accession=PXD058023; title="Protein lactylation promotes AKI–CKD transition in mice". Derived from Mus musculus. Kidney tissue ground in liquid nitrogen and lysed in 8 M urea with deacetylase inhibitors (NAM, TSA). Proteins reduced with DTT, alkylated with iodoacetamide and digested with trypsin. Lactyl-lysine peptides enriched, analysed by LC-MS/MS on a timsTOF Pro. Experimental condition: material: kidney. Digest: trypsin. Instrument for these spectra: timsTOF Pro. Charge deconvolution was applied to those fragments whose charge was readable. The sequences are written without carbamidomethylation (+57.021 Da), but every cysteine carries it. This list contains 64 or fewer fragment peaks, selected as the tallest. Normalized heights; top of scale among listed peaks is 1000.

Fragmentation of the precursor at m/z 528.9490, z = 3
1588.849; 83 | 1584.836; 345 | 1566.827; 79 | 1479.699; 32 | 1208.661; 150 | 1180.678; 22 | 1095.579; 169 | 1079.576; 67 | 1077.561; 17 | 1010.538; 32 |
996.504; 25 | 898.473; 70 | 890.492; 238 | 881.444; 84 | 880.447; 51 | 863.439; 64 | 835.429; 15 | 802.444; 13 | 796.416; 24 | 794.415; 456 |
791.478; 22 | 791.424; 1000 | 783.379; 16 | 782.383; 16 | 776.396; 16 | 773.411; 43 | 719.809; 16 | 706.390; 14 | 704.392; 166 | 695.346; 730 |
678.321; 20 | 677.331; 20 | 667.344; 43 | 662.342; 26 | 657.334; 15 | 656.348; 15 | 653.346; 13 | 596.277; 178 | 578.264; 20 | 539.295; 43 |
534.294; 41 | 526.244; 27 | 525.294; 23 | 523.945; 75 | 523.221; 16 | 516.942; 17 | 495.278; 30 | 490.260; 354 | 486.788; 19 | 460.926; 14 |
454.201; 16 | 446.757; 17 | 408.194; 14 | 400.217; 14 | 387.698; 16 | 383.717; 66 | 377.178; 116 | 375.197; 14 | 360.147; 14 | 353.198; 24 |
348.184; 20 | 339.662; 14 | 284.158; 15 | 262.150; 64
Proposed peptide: STHQAAVVSK[hydroxyisobutyryl]IDSR
How sure: 90%
Mods: hydroxyisobutyrylation on K10
Mass error: -1.0 ppm
Matched intensity: 80%
Backbone bonds with an ion: 8 of 13
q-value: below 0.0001
Protein match: Caldesmon 1 (Cald1, E9QA15)
Measured neutral mass: 1583.825 Da
Stretches of unproven order: S1-Q4, S13-R14
Matched peaks:
y2	262.150
b7-NH3^2+	339.662
y3-NH3	360.147
y3	377.178
y6-NH3^2+	387.698
b4	454.201
y4	490.260
y8^2+	495.278
b6-H2O	578.264
b6	596.277
b12-H2O^2+	653.346
b12^2+	662.342
b7-H2O	677.331
b7-NH3	678.321
b7	695.346
y5	704.392
y6-H2O	773.411
b8-H2O	776.396
y6	791.424
b8	794.415
b9-H2O	863.439
b9	881.444
y7	890.492
b10-H2O	1077.561
b10	1095.579
b11	1208.661
prec	1584.836